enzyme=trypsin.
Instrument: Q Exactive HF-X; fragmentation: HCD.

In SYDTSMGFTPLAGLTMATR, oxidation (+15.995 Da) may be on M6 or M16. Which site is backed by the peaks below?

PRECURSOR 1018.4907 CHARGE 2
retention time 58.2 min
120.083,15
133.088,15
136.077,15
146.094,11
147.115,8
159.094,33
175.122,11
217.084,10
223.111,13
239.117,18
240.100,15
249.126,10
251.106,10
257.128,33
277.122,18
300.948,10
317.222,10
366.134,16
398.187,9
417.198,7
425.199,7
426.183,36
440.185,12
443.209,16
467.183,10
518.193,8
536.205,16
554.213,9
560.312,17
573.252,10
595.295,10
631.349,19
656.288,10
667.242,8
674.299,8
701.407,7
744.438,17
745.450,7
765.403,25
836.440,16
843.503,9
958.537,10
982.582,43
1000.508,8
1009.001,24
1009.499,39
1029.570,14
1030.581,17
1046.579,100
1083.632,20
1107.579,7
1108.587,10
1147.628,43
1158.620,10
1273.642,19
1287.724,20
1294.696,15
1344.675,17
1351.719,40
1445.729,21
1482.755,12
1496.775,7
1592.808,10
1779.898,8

For y10 at 1046.579, y11 at 1147.628 and y13 at 1351.719, M16 gives a match and placement on M6 gives none. Site: M16. Peptide: SYDTSMGFTPLAGLTM(ox)ATR.

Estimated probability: 0.99
Peak identities: 120.083 is imm(F) | 136.077 is imm(Y) | 175.122 is y1 | 223.111 is a2 | 251.106 is b2 | 366.134 is b3 | 467.183 is b4 | 536.205 is b5-H2O | 554.213 is b5 | 595.295 is y5 | 667.242 is b6-H2O | 701.407 is y7-CH4SO | 765.403 is y7 | 836.440 is y8 | 982.582 is y10-CH4SO | 1046.579 is y10 | 1083.632 is y11-CH4SO | 1147.628 is y11 | 1287.724 is y13-CH4SO | 1294.696 is y12 | 1351.719 is y13 | 1482.755 is y14
Probable second peptide in the scan: QQWFTADEADVLANEGLK [z=2] - 147.115 is y1 | 257.128 is b2 | 317.222 is y3 | 443.209 is b3 | 560.312 is y5 | 631.349 is y6 | 744.438 is y7 | 843.503 is y8 | 958.537 is y9 | 1029.570 is y10 | 1158.620 is y11 | 1273.642 is y12 | 1344.675 is y13 | 1445.729 is y14 | 1592.808 is y15